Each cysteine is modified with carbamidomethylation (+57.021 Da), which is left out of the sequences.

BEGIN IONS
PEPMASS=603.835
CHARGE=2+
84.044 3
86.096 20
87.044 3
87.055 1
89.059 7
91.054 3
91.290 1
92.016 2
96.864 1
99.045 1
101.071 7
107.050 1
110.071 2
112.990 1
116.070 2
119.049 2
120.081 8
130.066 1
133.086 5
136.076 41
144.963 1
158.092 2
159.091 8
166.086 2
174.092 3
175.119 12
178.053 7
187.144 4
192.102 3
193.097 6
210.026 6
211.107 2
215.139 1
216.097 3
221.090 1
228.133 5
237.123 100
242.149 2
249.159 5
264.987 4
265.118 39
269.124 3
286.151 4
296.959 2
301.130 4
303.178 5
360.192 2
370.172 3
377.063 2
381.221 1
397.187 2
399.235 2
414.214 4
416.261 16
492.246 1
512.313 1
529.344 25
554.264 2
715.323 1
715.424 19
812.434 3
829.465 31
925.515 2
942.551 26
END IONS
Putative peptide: TYLNWLLQR
Probability: 99%
Mods: none
Explained intensity: 78%
Fragment ions:
175.119	y1
303.178	y2
416.261	y3
529.344	y4
715.424	y5
829.465	y6
942.551	y7
265.118	b2
492.246	b4
158.092	y1-NH3
286.151	y2-NH3
399.235	y3-NH3
512.313	y4-NH3
812.434	y6-NH3
360.192	b3-H2O
237.123	a2
228.133	int. LN
242.149	int. LQ
301.130	int. NW
414.214	int. LNW
84.044	immonium Q-NH3
86.096	immonium L/I
87.055	immonium N
101.071	immonium Q
136.076	immonium Y
159.091	immonium W

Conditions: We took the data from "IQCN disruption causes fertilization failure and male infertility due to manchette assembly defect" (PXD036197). The origin of the sample is Mus musculus. Sample conditions: strain: C57BL/6J; material: testis; time: 8 weeks of age; extract: calmodulin immunoprecipitation eluate. Digest: trypsin. The peptides were measured on Q Exactive HF. Fragment m/z values are singly charged equivalents where a charge could be assigned, and as recorded otherwise.